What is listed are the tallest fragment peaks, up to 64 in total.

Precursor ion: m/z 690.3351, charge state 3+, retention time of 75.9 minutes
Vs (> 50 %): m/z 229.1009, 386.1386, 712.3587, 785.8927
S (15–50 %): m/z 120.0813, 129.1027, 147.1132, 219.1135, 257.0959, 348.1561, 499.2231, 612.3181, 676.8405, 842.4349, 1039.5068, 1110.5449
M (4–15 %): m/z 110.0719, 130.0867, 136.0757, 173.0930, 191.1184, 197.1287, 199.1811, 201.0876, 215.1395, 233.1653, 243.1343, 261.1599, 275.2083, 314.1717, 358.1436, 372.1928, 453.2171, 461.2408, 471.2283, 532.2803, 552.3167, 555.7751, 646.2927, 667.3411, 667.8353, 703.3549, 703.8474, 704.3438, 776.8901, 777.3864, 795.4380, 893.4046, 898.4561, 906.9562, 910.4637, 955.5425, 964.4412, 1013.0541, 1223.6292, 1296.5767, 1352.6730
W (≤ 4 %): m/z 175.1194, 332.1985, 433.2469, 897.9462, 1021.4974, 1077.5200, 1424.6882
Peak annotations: 147.11 y1+, 275.21 y2+, 552.32 y4+, 667.34 y5+, 795.44 y6+, 910.46 y7+, 1039.51 y8+, 1110.54 y9+, 555.78 y9++, 1223.63 y10+, 612.32 y10++, 1352.67 y11+, 676.84 y11++, 712.36 y12++, 785.89 y13++, 842.43 y14++, 906.96 y15++, 257.10 b2+, 386.14 b3+, 499.22 b4+, 646.29 b5+, 129.10 y1-H2O+, 130.09 y1-NH3+, 1021.50 y8-H2O+, 667.84 y11-H2O++, 703.35 y12-H2O++, 703.85 y12-NH3++, 776.89 y13-H2O++, 777.39 y13-NH3++, 897.95 y15-H2O++, 229.10 a2+, 358.14 a3+, 471.23 a4+, 173.09 int. AE-CO, 191.12 int. FA-CO, 201.09 int. AE, 215.14 int. LE-CO, 219.11 int. FA, 233.17 int. LF-CO, 243.13 int. LE, 261.16 int. LF, 314.17 int. AEL, 332.20 int. LFA, 348.16 int. FAE, 461.24 int. ELFA, 120.08 imm. F, 136.08 imm. Y, 704.34 y12-NH3++ 13C, 898.46 y15-H2O++ 13C
Candidate sequences:
1) C[Pyro-carbamidomethyl]LELFAELAEDKDNYKK - favoured, 75%
Observed mass: 2067.983 Da

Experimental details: Species of origin: Danio rerio. Conditions of this sample: material: gastrointestinal tract. Proteolytic enzyme: trypsin. Tandem mass spectra were obtained on Q Exactive HF by means of HCD fragmentation.